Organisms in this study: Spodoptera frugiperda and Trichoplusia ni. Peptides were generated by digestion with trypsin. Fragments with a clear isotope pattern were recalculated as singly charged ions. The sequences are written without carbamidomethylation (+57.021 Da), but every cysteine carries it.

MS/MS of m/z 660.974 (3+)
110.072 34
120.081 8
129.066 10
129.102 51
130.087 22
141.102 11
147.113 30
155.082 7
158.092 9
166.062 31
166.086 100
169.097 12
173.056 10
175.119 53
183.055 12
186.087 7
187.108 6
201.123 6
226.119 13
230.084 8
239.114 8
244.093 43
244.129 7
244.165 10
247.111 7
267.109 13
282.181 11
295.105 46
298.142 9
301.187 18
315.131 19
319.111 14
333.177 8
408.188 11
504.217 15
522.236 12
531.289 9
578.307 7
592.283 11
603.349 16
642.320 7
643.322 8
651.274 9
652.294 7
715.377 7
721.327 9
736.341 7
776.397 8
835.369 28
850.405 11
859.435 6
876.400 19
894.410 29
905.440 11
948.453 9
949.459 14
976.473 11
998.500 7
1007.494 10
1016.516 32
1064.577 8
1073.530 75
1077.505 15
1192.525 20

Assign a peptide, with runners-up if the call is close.
[+27.9949]-HELNEEGQPGFHTQTTK, very likely

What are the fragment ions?
147.113 -> y(1) +K; 715.377 -> y(6); 1016.516 -> y(9) +PGF; 166.062 -> b(1) +[+27.9949]-H; 295.105 -> b(2) +E; 408.188 -> b(3) +L; 522.236 -> b(4) +N; 651.274 -> b(5) +E; 129.102 -> y(1)-H2O; 130.087 -> y(1)-NH3; 998.500 -> y(9)-H2O; 504.217 -> b(4)-H2O; 267.109 -> a(2); 315.131 -> int(EGQ); 110.072 -> imm. H; 120.081 -> imm. F

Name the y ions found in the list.
y1, y6 and y9.